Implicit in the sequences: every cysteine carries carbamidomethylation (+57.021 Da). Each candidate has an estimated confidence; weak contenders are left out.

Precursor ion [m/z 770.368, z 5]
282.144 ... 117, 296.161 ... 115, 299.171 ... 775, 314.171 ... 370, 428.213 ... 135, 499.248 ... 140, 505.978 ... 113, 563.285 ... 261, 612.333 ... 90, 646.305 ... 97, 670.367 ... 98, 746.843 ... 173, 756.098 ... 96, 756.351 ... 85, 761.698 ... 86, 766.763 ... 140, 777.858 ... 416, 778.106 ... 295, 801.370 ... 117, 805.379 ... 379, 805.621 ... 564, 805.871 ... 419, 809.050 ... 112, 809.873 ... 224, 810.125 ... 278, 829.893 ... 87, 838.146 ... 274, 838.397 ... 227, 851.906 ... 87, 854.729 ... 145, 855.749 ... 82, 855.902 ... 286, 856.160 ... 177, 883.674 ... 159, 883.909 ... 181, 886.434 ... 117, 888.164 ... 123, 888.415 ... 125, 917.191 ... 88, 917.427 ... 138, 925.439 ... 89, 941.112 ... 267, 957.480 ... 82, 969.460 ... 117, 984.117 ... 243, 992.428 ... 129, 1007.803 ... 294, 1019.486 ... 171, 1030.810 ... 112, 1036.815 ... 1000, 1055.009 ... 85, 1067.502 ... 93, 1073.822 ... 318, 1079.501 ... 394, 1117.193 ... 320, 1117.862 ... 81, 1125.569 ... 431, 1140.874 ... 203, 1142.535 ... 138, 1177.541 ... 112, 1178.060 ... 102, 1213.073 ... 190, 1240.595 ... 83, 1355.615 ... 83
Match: NAIEALQSAEATSHAASSATSGTAKHDDPAATDEKHTR (confidence 0.99)
Mods: none; Elemental formula: C156H251N51O63; Intensity explained: 55%; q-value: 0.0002; Protein: Mitochondrial SSU ribosomal protein (ECC02_002768, A0A7J6YC73); Position in protein: 308-345; Precursor neutral mass: 3846.804 Da; Residues the ladder does not order: N1-I3, T12-S13, G22-K25, P29-A30, T32-D33, E34-R38
Fragment assignments: 282.144 = b3-NH3, 296.161 = int AIE-H2O, 299.171 = b3, 314.171 = int AIE, 428.213 = b4, 499.248 = b5, 563.285 = y10 2+, 612.333 = b6, 646.305 = y18 3+, 670.367 = y5, 746.843 = y13 2+, 761.698 = y22 3+, 766.763 = p-H2O 5+, 809.050 = y24 3+, 854.729 = y25 3+, 886.434 = y7, 888.415 = y16-NH3 2+, 917.427 = y27 3+, 925.439 = y17 2+, 941.112 = y28 3+, 957.480 = y8, 984.117 = y29 3+, 1007.803 = y30 3+, 1019.486 = y19 2+, 1036.815 = y31 3+, 1055.009 = y20 2+, 1079.501 = y32 3+, 1117.193 = y33 3+, 1125.569 = y10, 1140.874 = y34 3+, 1177.541 = y23 2+, 1213.073 = y24 2+, 1240.595 = y11, 1355.615 = y12

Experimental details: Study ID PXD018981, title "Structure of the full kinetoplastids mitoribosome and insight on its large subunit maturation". The study's record names Leishmania tarentolae and Trypanosoma cruzi cruzi. Digestion of the proteins employed trypsin. Instrument = Q Exactive.